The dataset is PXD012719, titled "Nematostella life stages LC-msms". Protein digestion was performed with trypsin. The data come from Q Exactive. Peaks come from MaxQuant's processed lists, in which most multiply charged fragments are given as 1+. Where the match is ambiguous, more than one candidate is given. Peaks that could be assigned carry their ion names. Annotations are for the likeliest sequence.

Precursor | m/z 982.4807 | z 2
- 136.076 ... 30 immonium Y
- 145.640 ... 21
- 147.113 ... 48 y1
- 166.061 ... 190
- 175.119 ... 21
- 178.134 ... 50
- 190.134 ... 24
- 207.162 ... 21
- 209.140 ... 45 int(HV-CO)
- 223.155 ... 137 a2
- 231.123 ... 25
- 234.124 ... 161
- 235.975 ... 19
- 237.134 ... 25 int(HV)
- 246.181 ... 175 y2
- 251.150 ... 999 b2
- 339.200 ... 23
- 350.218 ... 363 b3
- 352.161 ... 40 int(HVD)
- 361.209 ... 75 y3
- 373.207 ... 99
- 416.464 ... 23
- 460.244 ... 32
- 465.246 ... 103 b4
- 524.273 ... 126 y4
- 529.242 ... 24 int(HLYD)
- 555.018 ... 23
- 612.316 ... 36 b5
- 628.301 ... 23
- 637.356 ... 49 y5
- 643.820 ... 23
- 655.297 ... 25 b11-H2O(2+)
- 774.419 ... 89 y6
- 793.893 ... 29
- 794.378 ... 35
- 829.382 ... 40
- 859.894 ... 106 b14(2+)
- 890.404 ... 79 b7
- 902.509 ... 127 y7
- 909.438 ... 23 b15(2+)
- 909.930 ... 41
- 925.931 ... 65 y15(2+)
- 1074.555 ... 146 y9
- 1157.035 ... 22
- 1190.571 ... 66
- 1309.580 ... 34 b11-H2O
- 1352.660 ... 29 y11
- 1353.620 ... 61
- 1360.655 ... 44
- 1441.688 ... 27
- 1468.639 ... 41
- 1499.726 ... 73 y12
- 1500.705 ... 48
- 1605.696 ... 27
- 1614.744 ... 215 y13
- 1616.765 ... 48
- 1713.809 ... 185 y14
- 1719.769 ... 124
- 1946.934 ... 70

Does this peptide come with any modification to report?
No, there is none to report.

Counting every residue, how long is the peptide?
16 residues.

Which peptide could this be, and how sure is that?
1. LHVDFYDGDKHLYDVK, 99%

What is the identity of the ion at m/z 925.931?
At m/z 925.931: y15(2+), corresponding to the last 15 residues (HVDFYDGDKHLYDVK), charge 2+.

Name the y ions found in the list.
y1, y2, y3, y4, y5, y6, y7, y9, y11, y12, y13, y14 and y15.